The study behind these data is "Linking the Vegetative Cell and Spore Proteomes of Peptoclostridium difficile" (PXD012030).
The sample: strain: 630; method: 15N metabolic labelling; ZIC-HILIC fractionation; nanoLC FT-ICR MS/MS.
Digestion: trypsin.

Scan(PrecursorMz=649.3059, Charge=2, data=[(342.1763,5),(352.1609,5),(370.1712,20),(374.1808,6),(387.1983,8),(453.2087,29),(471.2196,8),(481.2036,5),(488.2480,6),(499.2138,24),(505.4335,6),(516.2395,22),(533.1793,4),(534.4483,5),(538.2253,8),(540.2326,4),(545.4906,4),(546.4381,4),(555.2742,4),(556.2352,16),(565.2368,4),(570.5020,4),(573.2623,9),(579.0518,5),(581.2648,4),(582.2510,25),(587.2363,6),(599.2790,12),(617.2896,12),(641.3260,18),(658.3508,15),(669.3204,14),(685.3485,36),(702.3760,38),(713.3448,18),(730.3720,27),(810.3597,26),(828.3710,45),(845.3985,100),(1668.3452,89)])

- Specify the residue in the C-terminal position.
  Residue: arginine (R).

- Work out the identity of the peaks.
  b7+ at 845.3985; b7-NH3+ at 828.3710; a6+ at 702.3760; y3+ at 453.2087; b6+ at 730.3720; b4-NH3+ at 499.2138; b4+ at 516.2395; b3-NH3+ at 370.1712; b6-NH3+ at 713.3448; b5-H2O+ at 599.2790; b5+ at 617.2896; b3+ at 387.1983; a4+ at 488.2480

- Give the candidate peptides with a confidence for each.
  RTEETLDYDR
Confidence in the match: secure, 99%

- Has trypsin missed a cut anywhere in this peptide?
  1, located after R1.